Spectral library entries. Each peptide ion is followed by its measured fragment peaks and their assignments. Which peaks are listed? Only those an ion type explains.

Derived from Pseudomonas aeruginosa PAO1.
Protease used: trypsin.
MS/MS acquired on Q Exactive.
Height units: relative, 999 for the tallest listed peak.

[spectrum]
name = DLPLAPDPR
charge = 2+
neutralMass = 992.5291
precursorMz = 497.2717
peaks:
175.118 104 y_1, 183.149 166 int(LP-28), 201.123 198 a_2,
211.144 158 int(LP), 213.086 18 int(PD), 229.117 18 b_2,
255.145 27 y_2-17, 272.171 999 y_2, 282.181 139 int(PLA),
284.124 67 int(APD), 326.172 29 b_3, 484.252 24 y_4,
494.259 86 int(PLAPD), 555.287 56 y_5, 668.374 53 y_6,
765.423 80 y_7
Confidence in the match: very high

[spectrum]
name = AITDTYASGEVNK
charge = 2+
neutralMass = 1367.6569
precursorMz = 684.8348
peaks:
157.133 999 a_2, 185.128 517 b_2, 187.143 18 int(IT-28),
189.087 63 int(TD-28), 199.072 16 int(TD-18), 214.118 15 int(VN),
215.138 17 int(IT), 217.082 236 int(TD), 237.123 96 int(TY-28),
243.145 22 y_2-18, 244.129 75 y_2-17, 261.155 255 y_2,
265.118 37 int(TY), 268.165 22 b_3-18, 274.103 92 int(SGE),
286.176 141 b_3, 300.118 166 int(TDT-18), 318.128 186 int(TDT),
336.155 63 int(TYA), 343.160 18 int(EVN), 345.140 35 int(ASGE),
360.224 217 y_3, 373.174 32 int(SGEV), 383.192 21 b_4-18,
401.203 26 b_4, 451.183 22 int(DTYA), 489.268 56 y_4,
502.253 24 b_5, 546.287 245 y_5, 583.771 21 y_11-18^2+,
633.319 443 y_6, 704.356 624 y_7, 867.418 358 y_8,
968.469 202 y_9, 1083.492 255 y_10, 1166.527 92 y_11-18,
1184.538 465 y_11
Confidence in the match: very high